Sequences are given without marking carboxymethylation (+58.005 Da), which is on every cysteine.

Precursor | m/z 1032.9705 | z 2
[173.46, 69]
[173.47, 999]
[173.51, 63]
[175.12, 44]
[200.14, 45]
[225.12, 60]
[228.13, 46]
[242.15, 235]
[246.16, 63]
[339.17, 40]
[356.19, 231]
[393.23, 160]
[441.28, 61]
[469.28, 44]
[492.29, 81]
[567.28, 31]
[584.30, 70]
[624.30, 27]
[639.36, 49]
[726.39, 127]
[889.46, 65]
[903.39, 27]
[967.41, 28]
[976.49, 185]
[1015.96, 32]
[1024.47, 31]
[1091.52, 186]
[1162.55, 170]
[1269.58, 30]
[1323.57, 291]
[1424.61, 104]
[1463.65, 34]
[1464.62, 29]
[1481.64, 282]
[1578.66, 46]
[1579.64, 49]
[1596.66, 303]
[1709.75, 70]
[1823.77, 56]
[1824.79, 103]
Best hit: LQNLDGTCADSYSFVFAR (prob. 99%)
Chemical formula: C90H133N23O31S
Precursor mass error: +0.3 ppm
Explained intensity: 70%
From protein: Retinol-binding protein 4 (RBP4, P27485)
Position in protein: 140-157
Measured neutral mass: 2063.926 Da
Order taken from the database: L1-Q2
Interpreted peaks:
- y1, 175.12
- y2, 246.16
- y3, 393.23
- y4, 492.29
- y5, 639.36
- y6, 726.39
- y7, 889.46
- y8, 976.49
- y9, 1091.52
- y10, 1162.55
- y11, 1323.57
- y12, 1424.61
- y13, 1481.64
- y14, 1596.66
- y15, 1709.75
- b2, 242.15
- b3, 356.19
- b4, 469.28
- b5, 584.30
- b8, 903.39
- y13-NH3, 1464.62
- y14-H2O, 1578.66
- y14-NH3, 1579.64
- b2-NH3, 225.12
- b3-NH3, 339.17
- b5-NH3, 567.28
- b6-NH3, 624.30
- a4, 441.28
- precursor-NH3^2, 1024.47
- int(NL-CO), 200.14
- int(NL), 228.13

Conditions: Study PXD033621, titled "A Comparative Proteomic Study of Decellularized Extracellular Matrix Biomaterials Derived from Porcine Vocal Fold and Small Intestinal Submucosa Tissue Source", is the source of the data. Species: Sus scrofa. Sample details: material: vocal fold; treatment: native (not decellularized). The peptides come from proteins digested with trypsin. The experiment used Orbitrap Fusion as its mass spectrometer.